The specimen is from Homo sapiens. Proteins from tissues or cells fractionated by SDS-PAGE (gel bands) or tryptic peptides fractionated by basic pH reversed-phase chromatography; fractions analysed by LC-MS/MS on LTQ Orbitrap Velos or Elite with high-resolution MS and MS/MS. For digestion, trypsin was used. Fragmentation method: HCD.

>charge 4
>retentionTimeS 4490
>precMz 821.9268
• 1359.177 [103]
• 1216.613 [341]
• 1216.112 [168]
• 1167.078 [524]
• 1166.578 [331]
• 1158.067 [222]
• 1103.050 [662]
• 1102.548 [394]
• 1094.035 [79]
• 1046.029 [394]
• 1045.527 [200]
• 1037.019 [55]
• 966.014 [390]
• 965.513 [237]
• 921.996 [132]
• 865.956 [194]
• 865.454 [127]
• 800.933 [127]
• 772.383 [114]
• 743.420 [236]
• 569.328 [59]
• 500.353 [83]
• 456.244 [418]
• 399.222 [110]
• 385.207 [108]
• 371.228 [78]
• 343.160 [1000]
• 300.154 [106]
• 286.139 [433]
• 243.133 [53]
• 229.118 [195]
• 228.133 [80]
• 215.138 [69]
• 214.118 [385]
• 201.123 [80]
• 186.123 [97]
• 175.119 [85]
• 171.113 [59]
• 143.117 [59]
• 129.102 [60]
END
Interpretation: [+43.0058]-AVELLGDIVQNC[+57.0215]SLEDSQIEKERDVILR [high, 99%]
Mods: carbamylation on the N-terminus and carbamidomethylation on C12
Calculated monoisotopic mass: 3283.6718 Da
Cleavages seen: 15 of 27
Species: Homo sapiens
Measured neutral mass: 3283.678 Da
Order not shown by the fragments: A1-V2, G6-I8, S17-D24, V25-L27
Identified fragments: internal LG-CO at 143.117, internal LG at 171.113, y1 at 175.119, a2 at 186.123, internal SL at 201.123, b2 at 214.118, internal EL-CO at 215.138, internal VQ at 228.133, internal VE at 229.118, internal EL at 243.133, internal LGD at 286.139, b3 at 343.160, internal IEK at 371.228, internal GDIV at 385.207, internal LLGD at 399.222, b4 at 456.244, y4 at 500.353, b5 at 569.328, y12²⁺ at 743.420, y13²⁺ at 800.933, y14²⁺ at 865.454, y14²⁺ M+1 at 865.956, y15²⁺ at 921.996, y16²⁺ at 965.513, y16²⁺ M+1 at 966.014, y17-NH3²⁺ at 1037.019, y17²⁺ at 1045.527, y17²⁺ M+1 at 1046.029, y18-NH3²⁺ at 1094.035, y18²⁺ at 1102.548, y18²⁺ M+1 at 1103.050, y19-NH3²⁺ at 1158.067, y19²⁺ at 1166.578, y19²⁺ M+1 at 1167.078, y20²⁺ at 1216.112, y20²⁺ M+1 at 1216.613